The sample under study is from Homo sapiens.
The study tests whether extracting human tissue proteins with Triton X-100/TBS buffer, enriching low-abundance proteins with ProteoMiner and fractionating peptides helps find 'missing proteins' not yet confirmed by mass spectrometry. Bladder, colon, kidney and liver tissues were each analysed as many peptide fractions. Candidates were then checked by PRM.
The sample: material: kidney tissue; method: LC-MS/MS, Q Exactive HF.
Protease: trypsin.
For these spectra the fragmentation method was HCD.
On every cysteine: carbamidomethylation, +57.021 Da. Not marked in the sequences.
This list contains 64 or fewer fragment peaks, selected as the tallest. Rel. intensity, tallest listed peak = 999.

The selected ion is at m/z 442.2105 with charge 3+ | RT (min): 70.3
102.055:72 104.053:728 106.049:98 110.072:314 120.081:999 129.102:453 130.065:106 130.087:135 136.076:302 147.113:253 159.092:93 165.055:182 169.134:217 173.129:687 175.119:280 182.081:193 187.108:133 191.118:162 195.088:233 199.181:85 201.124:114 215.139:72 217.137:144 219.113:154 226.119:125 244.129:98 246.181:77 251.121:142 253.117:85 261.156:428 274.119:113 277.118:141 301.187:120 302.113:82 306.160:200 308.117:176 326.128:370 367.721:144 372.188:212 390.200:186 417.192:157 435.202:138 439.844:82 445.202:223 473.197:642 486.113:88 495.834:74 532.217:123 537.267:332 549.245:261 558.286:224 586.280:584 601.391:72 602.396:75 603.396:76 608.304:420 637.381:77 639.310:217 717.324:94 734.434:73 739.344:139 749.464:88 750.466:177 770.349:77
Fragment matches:
  102.055 imm E
  104.053 imm M
  110.072 imm H
  120.081 imm F
  129.102 y1-H2O
  130.087 y1-NH3
  147.113 y1
  191.118 int(AF-CO)
  195.088 b2
  219.113 int(AF)
  244.129 y2-NH3
  261.156 y2
  277.118 int(FE)
  308.117 b3-H2O
  326.128 b3
  372.188 y3-H2O
  390.200 y3
  445.202 a4
  473.197 b4
  537.267 y4
  558.286 a5
  586.280 b5
  608.304 y5
  717.324 b6
  739.344 y6
  770.349 b7-H2O
Interpretation: HGMFLMAFENK
Confidence: 99%
Modifications: none
Monoisotopic mass: 1323.6104 Da
Backbone bonds with an ion: 9 of 10
Observed mass: 1323.610 Da